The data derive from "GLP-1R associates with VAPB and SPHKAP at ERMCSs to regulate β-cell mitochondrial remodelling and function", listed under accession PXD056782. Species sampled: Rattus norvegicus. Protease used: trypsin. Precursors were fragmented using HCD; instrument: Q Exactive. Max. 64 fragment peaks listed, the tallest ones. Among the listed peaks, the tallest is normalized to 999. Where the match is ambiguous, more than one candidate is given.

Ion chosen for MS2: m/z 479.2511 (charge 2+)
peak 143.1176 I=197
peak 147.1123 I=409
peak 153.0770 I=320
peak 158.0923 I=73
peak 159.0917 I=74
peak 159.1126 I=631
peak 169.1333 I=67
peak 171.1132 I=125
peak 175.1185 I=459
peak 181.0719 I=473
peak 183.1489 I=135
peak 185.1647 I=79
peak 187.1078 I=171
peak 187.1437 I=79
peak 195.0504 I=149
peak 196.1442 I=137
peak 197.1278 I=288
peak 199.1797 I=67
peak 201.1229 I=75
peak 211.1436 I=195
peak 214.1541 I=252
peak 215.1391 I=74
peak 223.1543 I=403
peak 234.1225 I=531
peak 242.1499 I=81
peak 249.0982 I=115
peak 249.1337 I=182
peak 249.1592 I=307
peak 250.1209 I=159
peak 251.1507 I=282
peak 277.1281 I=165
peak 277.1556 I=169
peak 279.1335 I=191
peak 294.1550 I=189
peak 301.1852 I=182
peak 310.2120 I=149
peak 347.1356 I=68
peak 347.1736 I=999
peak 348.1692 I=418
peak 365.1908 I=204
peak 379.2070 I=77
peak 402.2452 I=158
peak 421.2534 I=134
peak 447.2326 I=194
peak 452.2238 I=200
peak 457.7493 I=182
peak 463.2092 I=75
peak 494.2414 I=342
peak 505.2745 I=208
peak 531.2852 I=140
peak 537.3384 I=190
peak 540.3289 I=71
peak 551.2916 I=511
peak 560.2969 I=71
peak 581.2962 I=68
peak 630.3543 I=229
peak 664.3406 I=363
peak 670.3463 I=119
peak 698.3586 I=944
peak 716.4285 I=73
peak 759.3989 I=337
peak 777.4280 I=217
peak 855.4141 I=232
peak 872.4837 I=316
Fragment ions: y1 = 147.1123; y2 = 250.1209; y3 = 347.1736; y4 = 494.2414; y6 = 664.3406; y7 = 777.4280; b1 = 181.0719; b2 = 294.1550; b3 = 365.1908; a1 = 153.0770
Shortlist:
1. [+43.0058]-HIAVFPCK | 0.85
Modified residues: carbamylation on the N-terminus
Elemental formula: C44H68N12O10S
Error: -2.7 ppm
Backbone bonds with an ion: 7 of 7
Neutral mass: 956.488 Da
Residues whose order the peaks leave open: none